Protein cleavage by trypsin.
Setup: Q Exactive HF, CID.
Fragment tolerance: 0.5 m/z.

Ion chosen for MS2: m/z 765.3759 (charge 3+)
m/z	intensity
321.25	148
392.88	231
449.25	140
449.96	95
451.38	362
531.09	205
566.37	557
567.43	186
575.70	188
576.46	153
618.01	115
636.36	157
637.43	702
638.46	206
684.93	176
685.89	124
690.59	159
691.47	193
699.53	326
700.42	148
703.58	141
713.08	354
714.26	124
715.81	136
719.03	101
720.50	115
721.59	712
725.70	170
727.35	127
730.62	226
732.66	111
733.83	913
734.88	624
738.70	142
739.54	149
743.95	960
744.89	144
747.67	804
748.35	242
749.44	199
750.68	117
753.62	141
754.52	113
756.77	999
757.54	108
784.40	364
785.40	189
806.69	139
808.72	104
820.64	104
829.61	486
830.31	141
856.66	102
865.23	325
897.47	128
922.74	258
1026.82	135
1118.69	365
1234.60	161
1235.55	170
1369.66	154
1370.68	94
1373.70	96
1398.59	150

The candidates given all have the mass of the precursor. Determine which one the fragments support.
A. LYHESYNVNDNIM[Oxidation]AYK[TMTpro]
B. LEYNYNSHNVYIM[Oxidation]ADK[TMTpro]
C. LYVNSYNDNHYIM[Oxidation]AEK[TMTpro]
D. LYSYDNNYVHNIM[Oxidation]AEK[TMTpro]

B fits best.

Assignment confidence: high
What each peak is:
y4 2+: 392.88
y5 2+: 449.25
y1: 451.38
y6 2+: 531.09
y2: 566.37
y2 isotope: 567.43
b10 2+: 618.01
y3: 637.43
y3 isotope: 638.46
y14 3+: 684.93
b11 2+: 699.53
y4: 784.40
y4 isotope: 785.40
y11 2+: 806.69
b13-H2O 2+: 820.64
b13 2+: 829.61
b14 2+: 865.23
y5: 897.47
b15 2+: 922.74
y14 2+: 1026.82
b10: 1234.60